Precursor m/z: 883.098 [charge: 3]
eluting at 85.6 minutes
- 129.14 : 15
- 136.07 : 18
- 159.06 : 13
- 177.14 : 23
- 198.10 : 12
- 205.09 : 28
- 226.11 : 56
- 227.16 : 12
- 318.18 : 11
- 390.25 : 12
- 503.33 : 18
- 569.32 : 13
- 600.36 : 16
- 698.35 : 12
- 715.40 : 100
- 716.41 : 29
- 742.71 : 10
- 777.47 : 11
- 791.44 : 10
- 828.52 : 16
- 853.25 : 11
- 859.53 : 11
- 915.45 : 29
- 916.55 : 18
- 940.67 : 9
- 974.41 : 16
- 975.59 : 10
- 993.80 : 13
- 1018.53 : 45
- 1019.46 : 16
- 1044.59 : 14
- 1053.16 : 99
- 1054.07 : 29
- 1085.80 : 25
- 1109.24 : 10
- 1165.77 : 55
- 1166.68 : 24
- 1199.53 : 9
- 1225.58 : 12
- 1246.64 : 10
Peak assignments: 390.25 [y3 +NEK], 503.33 [y4 +L], 715.40 [y6 +PD], 828.52 [y7 +L], 915.45 [y8 +S], 1018.53 [y9 +C], 1246.64 [y11 +DL], 940.67 [y16 2+], 1053.16 [y18 2+ +PQ], 1165.77 [y20 2+ +PQ], 777.47 [y20 3+], 205.09 [b2 +GF], 318.18 [b3 +L], 129.14 [y1-H2O], 600.36 [y5-H2O], 698.35 [y6-NH3], 177.14 [a2], 716.41 [y6 13C], 916.55 [y8 13C], 1019.46 [y9 13C]
Candidates, best first:
#1 GFLPQPQQKDFDDLCSLPDLNEK - 99%
PTMs: none
Theoretical neutral mass: 2646.2636 Da
Intensity explained: 64%
Bonds covered: 11 of 22
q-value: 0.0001
From protein: Unconventional myosin-IXa (Myo9a, Q8C170)
Observed mass: 2646.272 Da

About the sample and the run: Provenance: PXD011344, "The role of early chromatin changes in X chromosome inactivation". In terms of species, the sample is from Mus musculus. Sample conditions: strain: TX1072 female embryonic stem cell line or derived clone; material: embryonic stem cell nuclear extract; extract: anti-FLAG immunoprecipitation, on-bead digest. Protein digestion was performed with trypsin. Spectra were recorded on Orbitrap Fusion using HCD fragmentation. The fragment scans are low resolution (about ±0.5 m/z).